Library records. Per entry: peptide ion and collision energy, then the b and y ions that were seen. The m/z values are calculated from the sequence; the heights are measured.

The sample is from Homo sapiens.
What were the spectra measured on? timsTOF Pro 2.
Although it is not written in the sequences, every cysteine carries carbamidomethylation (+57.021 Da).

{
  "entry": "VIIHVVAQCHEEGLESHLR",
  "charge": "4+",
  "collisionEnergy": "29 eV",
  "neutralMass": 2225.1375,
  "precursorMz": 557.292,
  "masses": [213.16, 288.20, 321.17, 406.22, 425.26, 463.30, 470.75, 512.29, 535.27, 562.37, 579.32, 603.80, 641.34, 643.84, 661.44, 683.81, 708.36, 732.48, 736.87, 783.36, 811.44, 832.89, 940.48, 950.96, 1020.57, 1069.53, 1206.59, 1366.62],
  "heights": [9, 65, 18, 86, 36, 42, 22, 20, 100, 31, 17, 83, 45, 18, 40, 36, 22, 58, 10, 21, 46, 29, 45, 8, 33, 47, 44, 9],
  "label": ["b2", "y2", "y5^2", "y7^2", "y3", "b4", "y8^2", "y4", "y9^2", "b5", "b10^2", "y10^2", "y5", "b11^2", "b6", "y11^2", "b12^2", "b7", "b13^2", "y13^2", "y7", "y14^2", "y8", "y16^2", "b9", "y9", "y10", "y11"]
}

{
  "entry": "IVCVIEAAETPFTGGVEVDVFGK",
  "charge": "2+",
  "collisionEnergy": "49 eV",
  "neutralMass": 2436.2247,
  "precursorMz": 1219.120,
  "masses": [351.20, 472.26, 565.30, 793.41, 856.46, 985.50, 1351.69, 1652.82],
  "heights": [53, 47, 22, 100, 65, 22, 29, 20],
  "label": ["y3", "b4", "y5", "y7", "b8", "b9", "y13", "y16"]
}

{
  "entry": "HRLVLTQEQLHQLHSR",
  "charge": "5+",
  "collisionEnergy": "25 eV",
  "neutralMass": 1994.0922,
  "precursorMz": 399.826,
  "masses": [262.15, 294.17, 399.21, 506.32, 619.40, 640.35, 720.45, 777.41],
  "heights": [86, 100, 56, 92, 76, 58, 50, 46],
  "label": ["y2", "b2", "y3", "b4", "b5", "y5", "b6", "y6"]
}

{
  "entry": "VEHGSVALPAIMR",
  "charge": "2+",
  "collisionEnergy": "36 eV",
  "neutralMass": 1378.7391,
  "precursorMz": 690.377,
  "masses": [306.16, 366.18, 419.24, 423.20, 490.28, 510.23, 587.33, 609.30, 680.34, 700.42, 771.45, 793.42, 870.52, 957.55, 1014.58, 1280.68],
  "heights": [59, 22, 37, 49, 20, 63, 72, 9, 52, 58, 100, 31, 44, 41, 24, 9],
  "label": ["y2", "b3", "y3", "b4", "y4", "b5", "y5", "b6", "b7", "y6", "y7", "b8", "y8", "y9", "y10", "y12"]
}

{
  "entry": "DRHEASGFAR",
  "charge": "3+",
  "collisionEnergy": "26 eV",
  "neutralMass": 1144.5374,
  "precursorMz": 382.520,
  "masses": [205.10, 246.16, 409.19, 450.25, 486.22, 537.28],
  "heights": [100, 22, 47, 16, 16, 76],
  "label": ["b3^2", "y2", "b3", "y4", "b9^2", "y5"]
}

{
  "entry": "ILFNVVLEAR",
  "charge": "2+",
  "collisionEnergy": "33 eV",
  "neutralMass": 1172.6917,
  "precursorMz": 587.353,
  "masses": [227.18, 375.20, 488.28, 488.29, 587.35, 587.36, 686.42, 686.42, 800.46, 947.53, 1060.61],
  "heights": [32, 22, 55, 30, 100, 13, 92, 57, 60, 58, 13],
  "label": ["b2", "y3", "y4", "b4", "y5", "b5", "y6", "b6", "y7", "y8", "y9"]
}

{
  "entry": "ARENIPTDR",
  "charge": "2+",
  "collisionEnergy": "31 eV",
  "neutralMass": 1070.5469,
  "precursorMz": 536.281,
  "masses": [391.19, 471.23, 488.25, 584.32, 601.33, 715.37, 782.42, 844.42, 897.44],
  "heights": [11, 100, 64, 48, 61, 50, 61, 25, 62],
  "label": ["y3", "b4", "y4", "b5", "y5", "y6", "b7", "y7", "b8"]
}

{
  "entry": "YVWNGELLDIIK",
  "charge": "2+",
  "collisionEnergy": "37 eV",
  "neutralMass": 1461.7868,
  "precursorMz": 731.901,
  "masses": [488.31, 563.26, 601.39, 714.48, 900.54, 1014.58, 1090.52, 1200.66],
  "heights": [62, 100, 88, 62, 50, 25, 32, 27],
  "label": ["y4", "b4", "y5", "y6", "y8", "y9", "b9", "y10"]
}

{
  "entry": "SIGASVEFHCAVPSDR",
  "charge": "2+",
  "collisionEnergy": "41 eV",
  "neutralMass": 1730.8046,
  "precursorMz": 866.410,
  "masses": [258.14, 329.18, 377.18, 416.21, 474.23, 515.28, 573.30, 644.32, 644.34, 791.39, 804.37, 928.45, 941.43, 1088.48, 1088.49, 1159.52, 1217.54, 1258.59, 1316.61, 1403.64, 1531.70],
  "heights": [19, 33, 16, 45, 100, 7, 55, 22, 43, 7, 50, 28, 35, 54, 42, 17, 38, 40, 19, 9, 7],
  "label": ["b3", "b4", "y3", "b5", "y4", "b6", "y5", "b7", "y6", "b8", "y7", "b9", "y8", "b10", "y9", "b11", "y10", "b12", "y11", "y12", "y14"]
}

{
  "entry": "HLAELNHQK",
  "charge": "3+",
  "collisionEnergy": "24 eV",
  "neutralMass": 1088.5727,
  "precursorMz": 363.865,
  "masses": [251.15, 320.18, 322.19, 412.23, 420.22, 451.23, 526.27, 564.31, 639.36, 678.36, 768.40],
  "heights": [100, 19, 79, 37, 93, 89, 16, 33, 56, 80, 91],
  "label": ["b2", "y5^2", "b3", "y3", "y7^2", "b4", "y4", "b5", "y5", "b6", "y6"]
}